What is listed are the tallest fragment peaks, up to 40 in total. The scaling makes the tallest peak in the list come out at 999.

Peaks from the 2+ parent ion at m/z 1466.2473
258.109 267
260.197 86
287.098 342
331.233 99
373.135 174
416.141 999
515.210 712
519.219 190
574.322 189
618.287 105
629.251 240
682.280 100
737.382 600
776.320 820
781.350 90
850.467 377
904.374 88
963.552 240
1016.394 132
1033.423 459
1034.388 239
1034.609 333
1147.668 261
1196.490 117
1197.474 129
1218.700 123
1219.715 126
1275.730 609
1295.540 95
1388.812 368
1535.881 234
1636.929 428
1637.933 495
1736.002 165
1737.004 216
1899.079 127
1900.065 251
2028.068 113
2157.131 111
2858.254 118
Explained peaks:
260.197,y2 +LK
331.233,y3 +A
574.322,y5 +NE
737.382,y6 +Y
850.467,y7 +I
963.552,y8 +L
1147.668,y10 +LA
1218.700,y11 +A
1275.730,y12 +G
1388.812,y13 +L
1535.881,y14 +F
1636.929,y15 +T
1736.002,y16 +V
1899.079,y17 +Y
287.098,b2 +[Carbamyl]-DQ
416.141,b3 +E
515.210,b4 +V
629.251,b5 +N
776.320,b6 +F
904.374,b7 +Q
1033.423,b8 +E
1196.490,b9 +Y
1295.540,b10 +V
1016.394,b8-NH3
258.109,int. QE
519.219,int. NFQE
1637.933,y15 M+1
1737.004,y16 M+1
Likeliest peptide: [Carbamyl]-DQEVNFQEYVTFLGALALIYNEALK
How sure: confident
Other possibilities: none found
Formula: C135H203N31O42
Matched intensity: 83%
Cleavages seen: 20 of 24
Protein: Protein S100-A6 (S100A6, P06703)
Taxon: Homo sapiens
Observed mass: 2930.480 Da

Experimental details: Biological source: Homo sapiens. Conditions of this sample: material: cell line; strain: TOV112DR. The protease used was trypsin. Precursor fragmentation: HCD.